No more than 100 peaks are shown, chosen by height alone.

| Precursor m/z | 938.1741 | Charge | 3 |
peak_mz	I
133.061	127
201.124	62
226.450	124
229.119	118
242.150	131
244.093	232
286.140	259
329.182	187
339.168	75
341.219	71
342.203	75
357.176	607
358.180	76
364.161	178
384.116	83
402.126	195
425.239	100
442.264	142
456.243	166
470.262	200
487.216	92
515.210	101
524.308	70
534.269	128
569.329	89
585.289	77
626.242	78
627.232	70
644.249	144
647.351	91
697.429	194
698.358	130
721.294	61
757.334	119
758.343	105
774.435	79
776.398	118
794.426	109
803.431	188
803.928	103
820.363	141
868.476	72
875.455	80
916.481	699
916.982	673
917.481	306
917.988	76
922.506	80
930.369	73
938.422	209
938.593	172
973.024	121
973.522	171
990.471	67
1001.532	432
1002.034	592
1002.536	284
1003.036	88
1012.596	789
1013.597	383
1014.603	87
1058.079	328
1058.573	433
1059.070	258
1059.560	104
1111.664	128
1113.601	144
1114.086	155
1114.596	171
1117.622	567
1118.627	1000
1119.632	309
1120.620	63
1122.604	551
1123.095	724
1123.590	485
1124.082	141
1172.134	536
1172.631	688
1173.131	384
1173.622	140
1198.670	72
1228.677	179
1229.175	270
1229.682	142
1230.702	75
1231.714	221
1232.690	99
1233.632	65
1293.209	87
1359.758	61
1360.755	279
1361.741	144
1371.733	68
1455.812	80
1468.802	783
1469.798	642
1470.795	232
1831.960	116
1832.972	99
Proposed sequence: LDGALVELGLPEHPMEVPAFPLLAQR
P(correct): 99%
PTMs: none | Chemical formula: C129H206N32O36S | Calculated mass: 2811.4993 Da | Error: +0.4 ppm | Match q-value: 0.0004 | Stretches of unproven order: L1-D2, P11-E12, M15-E16, P18-F20, P21-R26
Fragment annotation: 201.124 [a2] | 229.119 [b2] | 242.150 [int GAL] | 244.093 [int DGA] | 286.140 [b3] | 329.182 [a4] | 339.168 [b4-H2O] | 341.219 [int GALV] | 342.203 [int LVE] | 357.176 [b4] | 358.180 [b4 M+1] | 364.161 [int PEH] | 442.264 [a5] | 470.262 [b5] | 569.329 [b6] | 697.429 [y6] | 721.294 [int PEHPME] | 794.426 [y14-H2O++] | 803.431 [y14++] | 803.928 [y14++ M+1] | 868.476 [b9] | 916.481 [y16++] | 916.982 [y16++ M+1] | 917.481 [y16++ M+2] | 917.988 [y16++ M+3] | 973.024 [y17++] | 973.522 [y17++ M+1] | 1001.532 [y18++] | 1002.034 [y18++ M+1] | 1002.536 [y18++ M+2] | 1003.036 [y18++ M+3] | 1012.596 [y9] | 1013.597 [y9 M+1] | 1014.603 [y9 M+2] | 1058.079 [y19++] | 1058.573 [y19++ M+1] | 1059.070 [y19++ M+2] | 1111.664 [y10] | 1113.601 [y20-H2O++] | 1114.086 [y20-NH3++] | 1114.596 [y20-NH3++ M+1] | 1122.604 [y20++] | 1172.134 [y21++] | 1172.631 [y21++ M+1] | 1173.131 [y21++ M+2] | 1173.622 [y21++ M+3] | 1228.677 [y22++] | 1229.175 [y22++ M+1] | 1229.682 [y22++ M+2] | 1371.733 [y12] | 1468.802 [y13] | 1469.798 [y13 M+1] | 1470.795 [y13 M+2] | 1831.960 [y16] | 1832.972 [y16 M+1]
Another precursor seems to contribute: DGNDIELPVFGSVAEAIK/2 at m/z 937.48, with 402.126 [b4] | 515.210 [b5] | 644.249 [b6] | 757.334 [b7] | 774.435 [y8] | 1117.622 [y11] | 1230.702 [y12] | 1359.758 [y13]

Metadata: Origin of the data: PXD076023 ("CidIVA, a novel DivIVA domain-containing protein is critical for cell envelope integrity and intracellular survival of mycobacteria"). The sample: organism: Mycobacterium smegmatis; material: cell lysate immunoprecipitate; treatment: anti-FLAG pull-down; time: 12 h growth. enzyme=trypsin. Note that the data were acquired on orbitrap with HCD fragmentation.